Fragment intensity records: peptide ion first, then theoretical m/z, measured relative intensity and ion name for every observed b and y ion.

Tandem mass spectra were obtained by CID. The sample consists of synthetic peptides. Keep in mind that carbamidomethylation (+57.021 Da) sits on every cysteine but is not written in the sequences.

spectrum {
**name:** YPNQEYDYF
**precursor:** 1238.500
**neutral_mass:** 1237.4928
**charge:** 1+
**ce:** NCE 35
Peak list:
375.166|2 [b(3)]
503.225|9 [b(4)]
632.267|42 [b(5)]
736.282|1 [y(5)]
795.331|25 [b(6)]
864.341|7 [y(6)]
910.358|100 [b(7)]
978.384|3 [y(7)]
1073.421|57 [b(8)]
1075.437|13 [y(8)]
}

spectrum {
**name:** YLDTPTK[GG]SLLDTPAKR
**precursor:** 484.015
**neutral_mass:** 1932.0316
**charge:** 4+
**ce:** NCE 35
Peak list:
175.119|1 [y(1)]
236.156|4 [y(4)^2]
277.155|12 [b(2)]
286.679|33 [y(5)^2]
303.214|1 [y(2)]
344.193|3 [y(6)^2]
374.251|3 [y(3)]
392.182|7 [b(3)]
400.735|21 [y(7)^2]
414.910|7 [y(10)^3]
448.593|6 [y(11)^3]
457.277|8 [y(8)^2]
467.237|6 [b(7)^2]
471.304|8 [y(4)]
493.229|5 [b(4)]
500.793|26 [y(9)^2]
510.753|2 [b(8)^2]
514.626|24 [y(13)^3]
552.969|100 [y(14)^3]
567.295|4 [b(9)^2]
572.352|4 [y(5)]
586.981|1 [b(15)^3]
590.282|12 [b(5)]
621.862|4 [y(10)^2]
623.838|1 [b(10)^2]
672.386|6 [y(11)^2]
681.351|10 [b(11)^2]
687.378|2 [y(6)]
691.330|3 [b(6)]
720.912|15 [y(12)^2]
771.436|2 [y(13)^2]
}

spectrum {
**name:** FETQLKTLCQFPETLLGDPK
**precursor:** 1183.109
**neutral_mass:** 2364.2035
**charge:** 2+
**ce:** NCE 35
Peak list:
359.193|1 [y(3)]
378.166|3 [b(3)]
416.214|6 [y(4)]
506.225|5 [b(4)]
529.298|10 [y(5)]
619.309|28 [b(5)]
622.830|2 [y(11)^2]
642.382|9 [y(6)]
698.850|3 [b(11)^2]
702.845|2 [y(12)^2]
743.430|19 [y(7)]
747.404|11 [b(6)]
759.387|1 [y(13)^2]
811.898|3 [b(13)^2]
848.451|27 [b(7)]
862.422|5 [b(14)^2]
872.472|7 [y(8)]
873.958|40 [y(15)^2]
918.964|6 [b(15)^2]
930.500|16 [y(16)^2]
961.535|40 [b(8)]
969.525|100 [y(9)]
975.506|12 [b(16)^2]
994.530|5 [y(17)^2]
1004.016|5 [b(17)^2]
1045.054|47 [y(18)^2]
1061.530|53 [b(18)^2]
1110.056|4 [b(19)^2]
1116.594|52 [y(10)]
1121.566|31 [b(9)]
1244.652|18 [y(11)]
1249.625|36 [b(10)]
1396.693|88 [b(11)]
1404.683|68 [y(12)]
1493.746|3 [b(12)]
1517.767|32 [y(13)]
1618.815|68 [y(14)]
1622.788|19 [b(13)]
1723.836|8 [b(14)]
1746.909|22 [y(15)]
1836.920|9 [b(15)]
1859.994|4 [y(16)]
1950.004|16 [b(16)]
}

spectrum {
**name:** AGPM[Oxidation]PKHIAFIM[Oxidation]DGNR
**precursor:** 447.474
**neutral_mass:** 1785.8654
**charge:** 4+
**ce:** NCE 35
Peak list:
231.109|2 [y(4)^2]
289.162|4 [y(2)]
304.626|12 [y(5)^2]
346.183|10 [y(3)]
356.188|2 [b(10)^3]
361.169|2 [y(6)^2]
373.154|2 [b(4)]
393.883|6 [b(11)^3]
424.726|2 [b(8)^2]
434.703|2 [y(7)^2]
442.895|1 [b(12)^3]
460.245|7 [b(9)^2]
461.210|45 [y(4)]
481.237|20 [b(13)^3]
500.244|6 [b(14)^3]
526.763|2 [y(9)^2]
533.779|17 [b(10)^2]
553.610|10 [y(14)^3]
572.617|2 [y(15)^3]
590.321|100 [b(11)^2]
608.246|8 [y(5)]
663.839|5 [b(12)^2]
}